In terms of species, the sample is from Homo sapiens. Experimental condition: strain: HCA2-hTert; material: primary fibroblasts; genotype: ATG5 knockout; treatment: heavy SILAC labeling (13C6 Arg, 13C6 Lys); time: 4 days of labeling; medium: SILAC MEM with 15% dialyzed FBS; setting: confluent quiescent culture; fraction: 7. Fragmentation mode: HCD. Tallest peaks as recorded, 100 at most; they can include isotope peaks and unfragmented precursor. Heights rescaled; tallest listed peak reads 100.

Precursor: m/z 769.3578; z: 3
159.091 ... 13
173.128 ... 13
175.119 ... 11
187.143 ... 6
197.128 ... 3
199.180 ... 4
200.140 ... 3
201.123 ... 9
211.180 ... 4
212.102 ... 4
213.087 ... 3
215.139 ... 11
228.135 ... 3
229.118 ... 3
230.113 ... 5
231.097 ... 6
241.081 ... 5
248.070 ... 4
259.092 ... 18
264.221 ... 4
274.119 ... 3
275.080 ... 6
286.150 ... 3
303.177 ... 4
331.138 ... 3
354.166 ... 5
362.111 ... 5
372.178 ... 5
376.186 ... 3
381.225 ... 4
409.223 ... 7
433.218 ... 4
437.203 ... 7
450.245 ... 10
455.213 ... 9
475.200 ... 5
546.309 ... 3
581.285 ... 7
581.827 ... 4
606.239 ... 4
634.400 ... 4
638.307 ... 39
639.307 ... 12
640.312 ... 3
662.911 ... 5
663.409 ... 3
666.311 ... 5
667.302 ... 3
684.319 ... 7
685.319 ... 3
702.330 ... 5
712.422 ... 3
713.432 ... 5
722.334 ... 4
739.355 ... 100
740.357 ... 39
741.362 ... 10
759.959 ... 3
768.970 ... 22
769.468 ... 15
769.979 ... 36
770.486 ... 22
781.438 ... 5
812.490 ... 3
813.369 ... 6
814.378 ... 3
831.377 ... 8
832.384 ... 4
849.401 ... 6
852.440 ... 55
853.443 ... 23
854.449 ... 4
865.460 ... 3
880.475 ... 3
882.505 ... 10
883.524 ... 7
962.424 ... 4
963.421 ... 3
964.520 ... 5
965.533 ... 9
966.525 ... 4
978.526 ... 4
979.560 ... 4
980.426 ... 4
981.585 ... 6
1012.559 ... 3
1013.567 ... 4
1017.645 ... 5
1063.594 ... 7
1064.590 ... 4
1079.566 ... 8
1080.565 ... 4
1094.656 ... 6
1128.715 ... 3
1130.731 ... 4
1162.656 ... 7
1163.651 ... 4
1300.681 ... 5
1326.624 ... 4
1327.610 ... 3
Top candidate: EELTQTFMSC(+57.02)NLITGMFQR
How sure: 99%
Modifications: carbamidomethylation on C10 | Mass error: -1.1 ppm | Share of listed intensity explained: 57% | Backbone bonds with an ion: 13 of 18 | Source protein: Elongation factor 1-gamma (EEF1G, P26641) | Protein positions: 330-348 | Protein's organism: Homo sapiens | Precursor neutral mass: 2305.052 Da | Residues the ladder does not order: T4-T6, S9-C10, N11-L12
Matched peaks: 175.119: y1; 187.143: internal-LT-CO; 197.128: internal-LT-H2O; 200.140: internal-NL-CO; 212.102: internal-TQ-H2O; 215.139: internal-LT; 228.135: internal-NL; 230.113: internal-TQ; 231.097: a2; 241.081: b2-H2O; 248.070: internal-SC(+57.02); 259.092: b2; 275.080: internal-C(+57.02)N; 286.150: y2-NH3; 303.177: y2; 354.166: b3-H2O; 362.111: internal-SC(+57.02)N; 372.178: b3; 433.218: y3-NH3; 450.245: y3; 455.213: b4-H2O; 475.200: internal-SC(+57.02)NL; 581.285: y4; 638.307: y5; 639.307: y5 isotope; 640.312: y5 2nd isotope; 684.319: b6-H2O; 685.319: b6-H2O isotope; 702.330: b6; 722.334: y6-NH3; 739.355: y6; 740.357: y6 isotope; 741.362: y6 2nd isotope; 849.401: b7; 852.440: y7; 853.443: y7 isotope; 854.449: y7 2nd isotope; 962.424: b8-H2O; 963.421: b8-H2O isotope; 1079.566: y9; 1080.565: y9 isotope; 1326.624: y11